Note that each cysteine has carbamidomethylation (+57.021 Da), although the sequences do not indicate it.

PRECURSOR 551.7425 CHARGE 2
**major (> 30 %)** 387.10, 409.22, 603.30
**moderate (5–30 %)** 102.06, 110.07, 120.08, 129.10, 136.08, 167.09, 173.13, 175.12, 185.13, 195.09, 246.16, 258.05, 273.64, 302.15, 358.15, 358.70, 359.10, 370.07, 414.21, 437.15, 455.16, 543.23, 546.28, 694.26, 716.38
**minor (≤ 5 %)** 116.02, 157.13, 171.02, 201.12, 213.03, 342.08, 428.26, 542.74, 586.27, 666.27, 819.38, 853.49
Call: CN(-17.03)EIGHYAR (75%)
Measured neutral mass: 1101.470 Da
Peak identities: y1 +R at 175.12, y2 +A at 246.16, y3 +Y at 409.22, y4 +H at 546.28, y4^2+ at 273.64, y5 +G at 603.30, y5^2+ at 302.15, y6 +I at 716.38, y6^2+ at 358.70, b2 +CN(-17.03) at 258.05, b3 +E at 387.10, b6 +IGH at 694.26, y5-NH3 at 586.27, y7-H2O^2+ at 414.21, b3-NH3 at 370.07, a3 at 359.10, a6 at 666.27, parent-H2O^2+ at 542.74, parent-NH3^2+ at 543.23, internal GH-CO at 167.09, internal GH at 195.09, internal GHY at 358.15, E immonium at 102.06, H immonium at 110.07, Y immonium at 136.08

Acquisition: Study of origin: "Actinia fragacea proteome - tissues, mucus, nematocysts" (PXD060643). Taxon: Actinia fragacea. Sample details: extract: SDT buffer protein extract, trypsin digest. Digestion of the proteins employed trypsin. Acquisition details: instrument Q Exactive HF, fragmentation HCD.